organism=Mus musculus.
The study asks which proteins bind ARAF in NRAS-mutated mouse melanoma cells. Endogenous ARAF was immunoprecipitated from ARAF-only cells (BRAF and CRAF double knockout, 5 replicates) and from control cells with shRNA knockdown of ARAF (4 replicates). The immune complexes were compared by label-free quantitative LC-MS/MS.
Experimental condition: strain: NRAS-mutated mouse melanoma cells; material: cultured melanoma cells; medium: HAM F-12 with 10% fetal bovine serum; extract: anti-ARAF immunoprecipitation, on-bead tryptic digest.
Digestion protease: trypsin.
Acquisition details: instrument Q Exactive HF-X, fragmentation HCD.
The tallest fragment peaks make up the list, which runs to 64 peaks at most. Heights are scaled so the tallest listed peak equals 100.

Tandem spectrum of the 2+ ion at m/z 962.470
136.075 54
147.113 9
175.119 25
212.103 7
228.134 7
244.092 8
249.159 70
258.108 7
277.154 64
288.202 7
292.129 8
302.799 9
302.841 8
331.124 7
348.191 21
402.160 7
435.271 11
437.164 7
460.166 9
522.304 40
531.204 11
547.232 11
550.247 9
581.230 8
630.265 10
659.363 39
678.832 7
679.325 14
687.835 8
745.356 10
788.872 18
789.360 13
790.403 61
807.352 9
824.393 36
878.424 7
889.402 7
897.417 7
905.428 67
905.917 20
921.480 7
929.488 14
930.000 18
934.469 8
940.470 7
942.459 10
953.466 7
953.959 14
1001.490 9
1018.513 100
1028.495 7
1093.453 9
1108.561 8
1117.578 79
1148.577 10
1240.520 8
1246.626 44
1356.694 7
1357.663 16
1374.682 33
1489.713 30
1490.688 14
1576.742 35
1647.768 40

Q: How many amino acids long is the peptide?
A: 16 amino acid residues.

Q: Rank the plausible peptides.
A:
1) LYASDQEVLDMHSFLR (confident, 99%)

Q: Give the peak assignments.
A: 175.119 -> y1 | 288.202 -> y2 | 435.271 -> y3 | 522.304 -> y4 | 659.363 -> y5 | 790.403 -> y6 | 905.428 -> y7 | 1018.513 -> y8 | 1117.578 -> y9 | 1246.626 -> y10 | 1374.682 -> y11 | 1489.713 -> y12 | 745.356 -> y12(2+) | 1576.742 -> y13 | 788.872 -> y13(2+) | 1647.768 -> y14 | 824.393 -> y14(2+) | 905.917 -> y15(2+) | 277.154 -> b2 | 348.191 -> b3 | 550.247 -> b5 | 807.352 -> b7 | 1357.663 -> y11-NH3 | 678.832 -> y11-H2O(2+) | 679.325 -> y11-NH3(2+) | 897.417 -> y15-NH3(2+) | 889.402 -> b8-NH3 | 1001.490 -> b9-H2O | 249.159 -> a2 | 953.466 -> precursor-H2O(2+) | 953.959 -> precursor-NH3(2+) | 244.092 -> internal-DQ | 258.108 -> internal-QE | 331.124 -> internal-SDQ | 402.160 -> internal-ASDQ | 437.164 -> internal-YASD | 460.166 -> internal-SDQE | 136.075 -> imm Y

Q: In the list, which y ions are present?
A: y1, y2, y3, y4, y5, y6, y7, y8, y9, y10, y11, y12, y13, y14 and y15.

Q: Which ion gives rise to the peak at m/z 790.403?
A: m/z 790.403: y6, the last 6 residues (MHSFLR), charge 1+.

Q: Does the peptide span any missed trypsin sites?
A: No.